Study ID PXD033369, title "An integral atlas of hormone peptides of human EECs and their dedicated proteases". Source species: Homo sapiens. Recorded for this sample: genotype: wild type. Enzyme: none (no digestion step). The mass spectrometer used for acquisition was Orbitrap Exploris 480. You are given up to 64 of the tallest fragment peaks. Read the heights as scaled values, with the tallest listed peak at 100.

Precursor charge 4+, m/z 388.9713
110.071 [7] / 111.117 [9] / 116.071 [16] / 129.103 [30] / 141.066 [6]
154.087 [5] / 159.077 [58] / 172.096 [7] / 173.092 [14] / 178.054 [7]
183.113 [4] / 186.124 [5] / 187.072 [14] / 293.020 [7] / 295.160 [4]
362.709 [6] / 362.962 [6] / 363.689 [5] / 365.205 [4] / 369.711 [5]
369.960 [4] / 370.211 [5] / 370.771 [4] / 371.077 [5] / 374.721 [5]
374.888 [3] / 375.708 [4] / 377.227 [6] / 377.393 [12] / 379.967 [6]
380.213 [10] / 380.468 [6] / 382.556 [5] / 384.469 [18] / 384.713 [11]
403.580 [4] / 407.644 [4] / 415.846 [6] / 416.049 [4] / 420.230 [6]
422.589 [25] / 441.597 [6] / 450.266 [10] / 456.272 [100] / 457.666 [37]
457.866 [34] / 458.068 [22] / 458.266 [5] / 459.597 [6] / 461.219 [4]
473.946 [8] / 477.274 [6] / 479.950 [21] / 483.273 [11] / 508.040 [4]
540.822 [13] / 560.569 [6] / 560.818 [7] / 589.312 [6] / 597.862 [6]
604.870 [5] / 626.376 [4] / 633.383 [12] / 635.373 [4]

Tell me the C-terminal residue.
Residue: proline (P).

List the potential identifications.
DATGKLKLHKC(+57.02)KGP
Reliability: 0.99

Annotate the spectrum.
y1 (116.071), y2 (173.092), y4 (461.219), y5 (589.312), y5^2+ (295.160), y6^2+ (363.689), y7^2+ (420.230), y9^2+ (540.822), y10^2+ (604.870), y10^3+ (403.580), y11^2+ (633.383), y11^3+ (422.589), y12^3+ (456.272), y13^3+ (479.950), b2 (187.072), a2 (159.077), precursor-H2O^4+ (384.469), precursor-NH3^4+ (384.713), int(GK) (186.124), immonium H (110.071)

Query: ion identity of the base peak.
The peak at m/z 456.272 is y12^3+: the last 12 residues (TGKLKLHKCKGP), charge 3+.